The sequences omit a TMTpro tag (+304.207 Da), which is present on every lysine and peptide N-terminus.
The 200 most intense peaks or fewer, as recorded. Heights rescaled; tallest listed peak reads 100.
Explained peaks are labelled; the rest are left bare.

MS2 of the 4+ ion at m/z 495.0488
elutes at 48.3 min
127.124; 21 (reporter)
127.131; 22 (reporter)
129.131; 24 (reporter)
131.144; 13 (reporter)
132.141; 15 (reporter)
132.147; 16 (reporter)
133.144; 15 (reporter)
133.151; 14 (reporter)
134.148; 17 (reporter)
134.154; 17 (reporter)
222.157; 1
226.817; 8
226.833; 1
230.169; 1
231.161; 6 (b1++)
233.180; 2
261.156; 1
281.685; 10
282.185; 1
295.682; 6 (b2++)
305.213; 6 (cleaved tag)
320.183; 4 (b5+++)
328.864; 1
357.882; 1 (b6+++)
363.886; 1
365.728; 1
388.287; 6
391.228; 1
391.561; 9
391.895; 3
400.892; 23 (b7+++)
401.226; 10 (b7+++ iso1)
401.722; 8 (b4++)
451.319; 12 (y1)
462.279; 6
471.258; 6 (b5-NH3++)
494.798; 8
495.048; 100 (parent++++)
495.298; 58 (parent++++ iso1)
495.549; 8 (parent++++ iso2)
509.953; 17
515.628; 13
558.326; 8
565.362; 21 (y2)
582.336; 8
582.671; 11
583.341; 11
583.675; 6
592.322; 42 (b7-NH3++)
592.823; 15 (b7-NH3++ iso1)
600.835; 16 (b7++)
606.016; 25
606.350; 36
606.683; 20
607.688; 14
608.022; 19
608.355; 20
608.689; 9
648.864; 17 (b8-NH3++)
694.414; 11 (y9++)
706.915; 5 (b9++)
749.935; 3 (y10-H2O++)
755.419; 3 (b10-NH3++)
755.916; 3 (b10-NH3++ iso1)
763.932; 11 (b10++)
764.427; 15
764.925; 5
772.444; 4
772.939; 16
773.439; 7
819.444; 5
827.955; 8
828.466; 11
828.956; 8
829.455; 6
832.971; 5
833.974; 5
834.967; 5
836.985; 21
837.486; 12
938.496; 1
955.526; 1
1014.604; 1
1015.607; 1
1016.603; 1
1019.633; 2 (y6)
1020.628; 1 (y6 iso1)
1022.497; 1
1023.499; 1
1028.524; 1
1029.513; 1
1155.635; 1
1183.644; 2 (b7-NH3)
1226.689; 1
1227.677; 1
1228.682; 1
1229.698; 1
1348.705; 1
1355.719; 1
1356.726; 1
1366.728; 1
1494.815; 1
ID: REPDRIEIVNK, 0.99
Theoretical neutral mass: 1976.1664 Da | Mass error: -0.2 ppm | Intensity explained: 57% | From protein: Uncharacterized protein (Bd2680, Q6MJT8)

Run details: Sample origin: Bdellovibrio bacteriovorus HD100. The digestion used trypsin. MS instrument: Orbitrap Fusion Lumos.